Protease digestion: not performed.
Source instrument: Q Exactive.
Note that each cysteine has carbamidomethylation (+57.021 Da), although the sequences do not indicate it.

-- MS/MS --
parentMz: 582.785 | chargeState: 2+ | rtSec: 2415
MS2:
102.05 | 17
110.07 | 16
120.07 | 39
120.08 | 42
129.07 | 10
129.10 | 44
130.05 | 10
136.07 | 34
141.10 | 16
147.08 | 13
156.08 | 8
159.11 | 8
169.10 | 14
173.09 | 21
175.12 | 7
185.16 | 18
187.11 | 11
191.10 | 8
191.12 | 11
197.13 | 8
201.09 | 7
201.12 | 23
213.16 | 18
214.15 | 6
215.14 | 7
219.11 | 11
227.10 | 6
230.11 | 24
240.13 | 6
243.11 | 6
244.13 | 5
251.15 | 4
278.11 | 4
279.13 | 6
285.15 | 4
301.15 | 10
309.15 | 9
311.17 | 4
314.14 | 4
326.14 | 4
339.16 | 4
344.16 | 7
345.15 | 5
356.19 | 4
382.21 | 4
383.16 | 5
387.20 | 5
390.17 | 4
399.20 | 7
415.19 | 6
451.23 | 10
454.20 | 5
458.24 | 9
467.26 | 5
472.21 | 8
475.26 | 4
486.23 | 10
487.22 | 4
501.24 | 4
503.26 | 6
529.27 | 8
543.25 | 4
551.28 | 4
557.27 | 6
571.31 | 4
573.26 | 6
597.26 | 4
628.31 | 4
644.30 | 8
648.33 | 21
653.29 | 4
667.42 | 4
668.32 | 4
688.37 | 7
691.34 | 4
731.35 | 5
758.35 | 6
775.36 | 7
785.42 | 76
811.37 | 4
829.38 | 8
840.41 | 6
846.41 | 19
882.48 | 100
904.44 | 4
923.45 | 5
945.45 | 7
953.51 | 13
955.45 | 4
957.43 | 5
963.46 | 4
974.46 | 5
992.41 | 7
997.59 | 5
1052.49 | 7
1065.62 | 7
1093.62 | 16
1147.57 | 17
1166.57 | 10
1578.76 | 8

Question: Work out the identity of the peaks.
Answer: {"y1": 120.07, "y2": 191.10, "b2": 219.11, "b4": 390.17, "b5": 503.26, "b9": 775.36, "b10": 846.41, "b12": 974.46, "y1-H2O": 102.05, "y2-H2O": 173.09, "y3-H2O": 230.11, "y4-H2O": 301.15, "y8-H2O": 573.26, "b5-NH3": 486.23, "b6-NH3": 557.27, "b7-NH3": 644.30, "b9-NH3": 758.35, "b10-NH3": 829.38, "b12-NH3": 957.43, "a2": 191.12, "a5": 475.26, "int GNL": 285.15, "int AGNL": 356.19, "imm F": 120.08}

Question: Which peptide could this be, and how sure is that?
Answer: FAGNLASGGAAGAT
Conf.: confident

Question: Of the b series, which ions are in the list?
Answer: b2, b4, b5, b9, b10 and b12.

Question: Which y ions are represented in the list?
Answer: y1 and y2.

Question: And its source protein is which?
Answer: ADP/ATP translocase 1 (Slc25a4, P48962), residues 113 to 126; number of other genes with the same peptide: 1.